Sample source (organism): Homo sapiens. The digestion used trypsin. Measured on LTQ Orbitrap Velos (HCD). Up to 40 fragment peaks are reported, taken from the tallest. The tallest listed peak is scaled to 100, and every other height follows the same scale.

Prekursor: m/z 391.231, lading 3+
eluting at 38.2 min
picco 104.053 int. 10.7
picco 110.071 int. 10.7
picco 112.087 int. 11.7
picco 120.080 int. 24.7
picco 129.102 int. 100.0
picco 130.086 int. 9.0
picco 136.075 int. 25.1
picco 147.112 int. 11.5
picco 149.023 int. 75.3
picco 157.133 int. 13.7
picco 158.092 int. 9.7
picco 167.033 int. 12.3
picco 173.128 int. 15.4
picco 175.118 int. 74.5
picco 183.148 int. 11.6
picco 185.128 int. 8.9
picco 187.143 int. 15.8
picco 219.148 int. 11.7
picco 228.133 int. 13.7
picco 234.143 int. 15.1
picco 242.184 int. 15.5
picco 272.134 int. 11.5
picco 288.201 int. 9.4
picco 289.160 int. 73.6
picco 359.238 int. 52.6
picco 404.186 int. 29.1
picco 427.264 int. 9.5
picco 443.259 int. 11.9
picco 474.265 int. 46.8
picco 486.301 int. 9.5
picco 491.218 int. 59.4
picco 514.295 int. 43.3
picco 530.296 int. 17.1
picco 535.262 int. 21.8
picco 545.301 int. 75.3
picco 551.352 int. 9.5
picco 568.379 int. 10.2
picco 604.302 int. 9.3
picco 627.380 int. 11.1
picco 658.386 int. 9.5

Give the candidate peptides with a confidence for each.
LKVINLSDNR
Certainty: high, 98%

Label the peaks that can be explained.
175.118: y1+ | 289.160: y2+ | 491.218: y4+ | 404.186: y3+ | 242.184: b2+ | 112.087: immonium R-NH3 | 272.134: y2-NH3+ | 568.379: b5+ | 158.092: y1-NH3+ | 551.352: b5-NH3+ | 604.302: y5+

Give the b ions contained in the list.
b2 and b5.

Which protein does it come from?
Erbin (ERBIN, Q96RT1), residues 370 to 379.

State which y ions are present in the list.
y1, y2, y3, y4 and y5.

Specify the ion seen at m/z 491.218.
The ion observed at m/z 491.218 is y4+. It represents the last 4 residues (SDNR), charge 1+.